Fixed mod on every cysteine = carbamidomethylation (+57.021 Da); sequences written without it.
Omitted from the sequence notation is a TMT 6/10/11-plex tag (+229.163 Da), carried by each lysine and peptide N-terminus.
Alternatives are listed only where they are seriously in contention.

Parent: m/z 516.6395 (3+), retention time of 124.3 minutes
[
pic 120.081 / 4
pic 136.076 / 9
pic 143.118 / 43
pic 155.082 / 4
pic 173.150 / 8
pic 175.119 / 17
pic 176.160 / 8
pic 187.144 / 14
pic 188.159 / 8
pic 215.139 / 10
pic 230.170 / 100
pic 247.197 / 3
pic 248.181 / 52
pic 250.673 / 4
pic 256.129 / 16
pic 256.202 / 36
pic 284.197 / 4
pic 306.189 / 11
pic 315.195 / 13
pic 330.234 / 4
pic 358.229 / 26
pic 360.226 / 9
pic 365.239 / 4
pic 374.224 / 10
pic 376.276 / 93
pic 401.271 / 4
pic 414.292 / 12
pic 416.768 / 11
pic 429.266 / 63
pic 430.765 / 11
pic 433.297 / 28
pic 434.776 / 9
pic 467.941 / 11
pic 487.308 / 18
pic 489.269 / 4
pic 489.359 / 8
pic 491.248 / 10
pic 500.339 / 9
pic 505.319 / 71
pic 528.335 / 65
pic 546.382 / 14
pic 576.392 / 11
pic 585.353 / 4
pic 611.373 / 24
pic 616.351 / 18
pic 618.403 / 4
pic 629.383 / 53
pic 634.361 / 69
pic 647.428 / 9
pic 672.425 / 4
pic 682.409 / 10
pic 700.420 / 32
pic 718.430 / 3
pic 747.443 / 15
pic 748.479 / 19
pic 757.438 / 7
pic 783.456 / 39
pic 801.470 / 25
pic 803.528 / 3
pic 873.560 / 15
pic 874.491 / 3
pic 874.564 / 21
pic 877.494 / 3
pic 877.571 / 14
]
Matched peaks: 376.276 y1+ | 505.319 y2+ | 634.361 y3+ | 747.443 y4+ | 374.224 y4++ | 358.229 b1+ | 429.266 b2+ | 528.335 b3+ | 629.383 b4+ | 700.420 b5+ | 801.470 b6+ | 487.308 y2-H2O+ | 616.351 y3-H2O+ | 611.373 b4-H2O+ | 682.409 b5-H2O+ | 783.456 b6-H2O+ | 330.234 a1+ | 401.271 a2+ | 500.339 a3+ | 672.425 a5+ | 187.144 int(TL-CO) | 215.139 int(TL) | 230.170 whole tag
Interpretation: QAVTATLEEK (confidence 99%)
Modified residues: only the fixed ones
Calculated mass: 1546.8972 Da
Backbone bonds with an ion: 9 of 9
Precursor neutral mass: 1546.897 Da
Termini: one end was not made by the enzyme

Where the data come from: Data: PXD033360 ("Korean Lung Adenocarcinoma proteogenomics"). The specimen is from Homo sapiens. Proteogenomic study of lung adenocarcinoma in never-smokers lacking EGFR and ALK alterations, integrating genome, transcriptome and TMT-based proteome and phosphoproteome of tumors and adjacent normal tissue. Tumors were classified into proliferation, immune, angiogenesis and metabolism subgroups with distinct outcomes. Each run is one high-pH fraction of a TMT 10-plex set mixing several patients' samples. Recorded for this sample: material: lung tissue; clinical group: never-smoker lung adenocarcinoma without EGFR or ALK alteration; extract: tryptic peptides, high-pH reversed-phase fraction, global proteome; fraction: 11. Enzymatic digestion was performed using trypsin. Mass spectrometer: Q Exactive. Fragmentation method: HCD.